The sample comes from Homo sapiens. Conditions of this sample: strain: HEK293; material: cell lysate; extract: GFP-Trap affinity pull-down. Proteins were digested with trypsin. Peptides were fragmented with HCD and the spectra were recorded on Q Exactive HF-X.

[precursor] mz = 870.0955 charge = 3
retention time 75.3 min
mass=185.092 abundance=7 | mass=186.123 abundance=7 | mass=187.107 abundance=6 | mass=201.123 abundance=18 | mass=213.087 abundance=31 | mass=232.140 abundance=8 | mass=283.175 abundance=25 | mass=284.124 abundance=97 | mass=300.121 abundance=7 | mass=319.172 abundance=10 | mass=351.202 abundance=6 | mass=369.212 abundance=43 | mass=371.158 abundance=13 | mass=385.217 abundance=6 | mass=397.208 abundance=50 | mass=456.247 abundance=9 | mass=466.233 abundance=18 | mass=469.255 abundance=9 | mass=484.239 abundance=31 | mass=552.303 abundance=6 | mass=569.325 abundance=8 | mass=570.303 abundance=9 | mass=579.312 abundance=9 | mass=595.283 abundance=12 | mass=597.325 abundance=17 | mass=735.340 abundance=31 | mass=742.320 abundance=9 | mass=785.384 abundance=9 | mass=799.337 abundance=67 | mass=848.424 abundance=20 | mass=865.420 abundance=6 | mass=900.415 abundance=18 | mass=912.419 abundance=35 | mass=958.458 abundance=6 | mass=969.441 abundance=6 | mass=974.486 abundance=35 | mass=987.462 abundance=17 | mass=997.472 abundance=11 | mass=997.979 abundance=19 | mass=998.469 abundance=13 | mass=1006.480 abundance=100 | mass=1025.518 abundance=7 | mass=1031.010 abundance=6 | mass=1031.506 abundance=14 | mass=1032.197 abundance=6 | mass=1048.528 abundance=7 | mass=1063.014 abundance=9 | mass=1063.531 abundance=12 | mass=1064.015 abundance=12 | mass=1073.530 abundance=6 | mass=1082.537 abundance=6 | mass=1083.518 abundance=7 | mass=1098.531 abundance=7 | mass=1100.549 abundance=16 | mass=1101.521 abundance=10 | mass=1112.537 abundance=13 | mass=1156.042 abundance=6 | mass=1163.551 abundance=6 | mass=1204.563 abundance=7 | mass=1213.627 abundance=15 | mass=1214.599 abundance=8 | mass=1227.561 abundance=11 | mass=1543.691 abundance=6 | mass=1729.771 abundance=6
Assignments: 232.14 -> y2 | 319.17 -> y3 | 466.23 -> y4 | 595.28 -> y5 | 742.32 -> y6 | 799.34 -> y7 | 912.42 -> y8 | 1025.52 -> y9 | 1112.54 -> y10 | 1227.56 -> y11 | 1543.69 -> y14 | 1729.77 -> y15 | 1006.48 -> y18++ | 1063.01 -> y19++ | 1098.53 -> y20++ | 1156.04 -> y21++ | 1204.56 -> y22++ | 201.12 -> b2 | 484.24 -> b5 | 597.33 -> b6 | 735.34 -> y7-CH4SO | 848.42 -> y8-CH4SO | 997.47 -> y18-H2O++ | 997.98 -> y18-NH3++ | 579.31 -> b6-H2O | 1048.53 -> b10-NH3 | 456.25 -> a5 | 569.33 -> a6 | 185.09 -> int SP | 186.12 -> int GK | 213.09 -> int PD | 283.18 -> int PGK | 284.12 -> int PDA | 300.12 -> int SPD | 371.16 -> int SPDA | 397.21 -> int PDAI | 469.26 -> int PGKW | 570.30 -> int PGKWT
First choice: LSPDAIPGKWTSQDSLLGM[Oxidation]EFSGR, very strong, 99%
Chemical formula: C114H178N30O38S
Backbone bonds with an ion: 17 of 23
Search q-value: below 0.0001
Protein match: Fatty acid synthase (FASN, P49327)
Species: Homo sapiens
Measured neutral mass: 2607.265 Da
Stretches of unproven order: L1-S2, P7-K9, T11-Q13, G23-R24